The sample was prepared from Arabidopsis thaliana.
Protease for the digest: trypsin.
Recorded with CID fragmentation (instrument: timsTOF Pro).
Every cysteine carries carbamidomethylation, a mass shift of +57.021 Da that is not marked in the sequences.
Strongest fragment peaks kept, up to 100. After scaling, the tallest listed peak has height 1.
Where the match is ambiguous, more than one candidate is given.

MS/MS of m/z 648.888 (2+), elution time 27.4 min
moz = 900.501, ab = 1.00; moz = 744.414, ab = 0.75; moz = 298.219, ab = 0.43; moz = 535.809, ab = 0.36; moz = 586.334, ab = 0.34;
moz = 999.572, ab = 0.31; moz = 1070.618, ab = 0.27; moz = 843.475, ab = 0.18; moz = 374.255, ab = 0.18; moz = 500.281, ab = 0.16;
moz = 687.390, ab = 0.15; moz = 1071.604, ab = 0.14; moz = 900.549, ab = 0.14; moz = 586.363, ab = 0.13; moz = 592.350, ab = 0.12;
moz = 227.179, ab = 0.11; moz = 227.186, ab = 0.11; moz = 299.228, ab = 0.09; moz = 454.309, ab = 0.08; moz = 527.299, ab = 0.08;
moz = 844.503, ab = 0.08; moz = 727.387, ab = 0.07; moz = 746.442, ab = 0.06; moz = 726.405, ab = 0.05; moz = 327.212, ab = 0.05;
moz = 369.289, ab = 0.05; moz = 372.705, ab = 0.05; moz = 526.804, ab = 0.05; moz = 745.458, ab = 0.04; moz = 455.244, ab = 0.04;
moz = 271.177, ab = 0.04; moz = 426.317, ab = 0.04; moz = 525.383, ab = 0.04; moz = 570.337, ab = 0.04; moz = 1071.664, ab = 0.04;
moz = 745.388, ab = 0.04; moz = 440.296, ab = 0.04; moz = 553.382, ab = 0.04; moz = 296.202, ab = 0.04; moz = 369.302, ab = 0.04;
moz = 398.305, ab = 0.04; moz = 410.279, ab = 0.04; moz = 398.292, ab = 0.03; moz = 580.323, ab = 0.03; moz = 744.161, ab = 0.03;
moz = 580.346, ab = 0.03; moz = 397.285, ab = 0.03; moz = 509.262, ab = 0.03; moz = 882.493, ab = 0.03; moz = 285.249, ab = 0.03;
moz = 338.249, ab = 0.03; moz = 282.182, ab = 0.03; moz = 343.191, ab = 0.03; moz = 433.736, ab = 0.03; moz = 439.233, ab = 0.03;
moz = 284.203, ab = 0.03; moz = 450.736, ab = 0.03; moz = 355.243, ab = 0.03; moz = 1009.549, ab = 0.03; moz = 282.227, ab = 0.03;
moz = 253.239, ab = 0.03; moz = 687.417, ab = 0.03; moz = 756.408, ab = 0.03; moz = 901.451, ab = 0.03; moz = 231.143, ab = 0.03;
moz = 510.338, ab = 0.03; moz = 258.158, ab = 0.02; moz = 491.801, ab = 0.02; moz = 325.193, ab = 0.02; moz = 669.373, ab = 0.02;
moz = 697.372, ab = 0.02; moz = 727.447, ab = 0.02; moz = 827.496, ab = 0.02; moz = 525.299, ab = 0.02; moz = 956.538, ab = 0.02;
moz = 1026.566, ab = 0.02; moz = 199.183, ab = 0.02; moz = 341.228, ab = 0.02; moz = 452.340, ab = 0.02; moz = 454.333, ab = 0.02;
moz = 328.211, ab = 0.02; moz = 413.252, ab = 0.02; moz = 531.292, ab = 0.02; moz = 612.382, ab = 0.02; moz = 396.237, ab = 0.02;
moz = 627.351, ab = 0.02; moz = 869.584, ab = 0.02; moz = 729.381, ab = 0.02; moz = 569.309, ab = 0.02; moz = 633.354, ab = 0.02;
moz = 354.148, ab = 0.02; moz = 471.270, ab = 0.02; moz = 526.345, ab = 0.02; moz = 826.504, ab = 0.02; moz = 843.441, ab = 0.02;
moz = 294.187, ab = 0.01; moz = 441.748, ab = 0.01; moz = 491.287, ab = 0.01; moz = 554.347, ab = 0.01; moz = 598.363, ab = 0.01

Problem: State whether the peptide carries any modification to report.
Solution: No, nothing to report.

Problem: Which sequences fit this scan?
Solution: LIAVGVGTPDKAR
Probability: 99%
Alternatives: nothing close

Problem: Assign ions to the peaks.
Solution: y9 at 900.501, y7 at 744.414, b3 at 298.219, y11²⁺ at 535.809, y5 at 586.334, y10 at 999.572, y11 at 1070.618, y8 at 843.475, y3 at 374.255, y10²⁺ at 500.281, y6 at 687.390, y12²⁺ at 592.350, b2 at 227.179, b5 at 454.309, y11-NH3²⁺ at 527.299, y7-NH3 at 727.387, y7-H2O at 726.405, a4 at 369.289, y7²⁺ at 372.705, y11-H2O²⁺ at 526.804, a6 at 525.383, b6 at 553.382, b4 at 397.285, y9-H2O at 882.493, IAV internal at 284.203, y6-H2O at 669.373, a2 at 199.183, y5-NH3 at 569.309, y4-H2O at 471.270, y9-H2O²⁺ at 441.748, y10-H2O²⁺ at 491.287

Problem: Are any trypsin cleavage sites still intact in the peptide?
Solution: The number of missed sites is 1: after K11.

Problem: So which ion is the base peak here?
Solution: m/z 900.501 is identified as y9, representing the last 9 residues (GVGTPDKAR), charge 1+.